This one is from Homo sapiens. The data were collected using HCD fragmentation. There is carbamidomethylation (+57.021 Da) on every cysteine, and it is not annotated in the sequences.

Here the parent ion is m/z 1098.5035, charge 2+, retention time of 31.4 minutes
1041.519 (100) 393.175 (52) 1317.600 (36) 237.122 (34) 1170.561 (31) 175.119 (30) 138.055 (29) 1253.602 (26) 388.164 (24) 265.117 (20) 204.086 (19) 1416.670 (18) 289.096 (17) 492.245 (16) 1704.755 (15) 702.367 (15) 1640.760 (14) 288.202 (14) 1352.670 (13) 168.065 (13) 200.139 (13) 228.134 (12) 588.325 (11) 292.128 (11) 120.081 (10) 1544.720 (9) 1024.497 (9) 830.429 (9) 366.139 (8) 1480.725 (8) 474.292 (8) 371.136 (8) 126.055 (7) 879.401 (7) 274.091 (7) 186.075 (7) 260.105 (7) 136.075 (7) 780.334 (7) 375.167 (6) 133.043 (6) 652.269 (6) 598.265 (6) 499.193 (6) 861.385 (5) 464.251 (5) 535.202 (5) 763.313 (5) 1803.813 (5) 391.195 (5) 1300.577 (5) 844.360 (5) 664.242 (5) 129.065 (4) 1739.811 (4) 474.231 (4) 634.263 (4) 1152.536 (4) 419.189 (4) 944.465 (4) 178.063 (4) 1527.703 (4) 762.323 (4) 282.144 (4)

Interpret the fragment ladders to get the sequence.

The precursor's neutral mass is 2194.992 Da, given m/z 1098.5035 and charge 2+.

In the y series, reading runs from the C-terminus and begins at water plus a proton (19.018):
y1 175.119: +156.101 = R
y2 288.202: +113.083 = L/I
y4 588.325: +300.123 = possibly H + Y, or N + W (order not shown)
y5 702.367: +114.042 = N
y6 830.429: +128.062 = Q
y7 944.465: +114.036 = N
y8 1041.519: +97.054 = P
y9 1170.561: +129.042 = E
y10 1317.600: +147.039 = M(+15.99)
y11 1416.670: +99.070 = V
y12 1544.720: +128.050 = Q
y13 1704.755: +160.035 = C(+57.02)
y14 1803.813: +99.058 = V
MH+ - last y ion: 392.19 = a gap that this step does not resolve

Start at 1.007 (a proton) and follow the b series from the N-terminus:
b2 265.117: +264.110 = possibly T + Y (order not shown)
b3 393.175: +128.058 = Q
b4 492.245: +99.070 = V
b5 652.269: +160.024 = C(+57.02)
b6 780.334: +128.065 = Q
b7 879.401: +99.067 = V

These steps get as far as [264.110 Da]QVCQVM[+15.9949]EPNQN[300.123 Da]LR, leaving the gaps open. Read L as L or I.

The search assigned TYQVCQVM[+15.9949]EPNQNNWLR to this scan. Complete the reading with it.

Gap 264.110 -> TY (264.111)
Gap 300.123 -> NW (300.122)
The peptide's calculated mass is 2194.989 Da.

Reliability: 0.99
Peak annotations:
133.04 → imm. C(cam)
136.08 → imm. Y
175.12 → y1
200.14 → int QV-CO
228.13 → int QV
237.12 → a2
260.11 → int VC
265.12 → b2
288.20 → y2
289.10 → int CQ
292.13 → int YQ
375.17 → b3-H2O
388.16 → int QVC
391.20 → int YQV
393.18 → b3
464.25 → a4
474.23 → b4-H2O
492.25 → b4
535.20 → int CQVM[+15.9949]
588.33 → y4
634.26 → b5-H2O
652.27 → b5
702.37 → y5
762.32 → b6-H2O
763.31 → b6-NH3
780.33 → b6
830.43 → y6
844.36 → y13-NH3 2+
861.39 → b7-H2O
879.40 → b7
944.47 → y7
1024.50 → y8-NH3
1041.52 → y8
1170.56 → y9
1253.60 → y10-CH4SO
1300.58 → y10-NH3
1317.60 → y10
1352.67 → y11-CH4SO
1416.67 → y11
1480.73 → y12-CH4SO
1527.70 → y12-NH3
1544.72 → y12
1640.76 → y13-CH4SO
1704.76 → y13
1803.81 → y14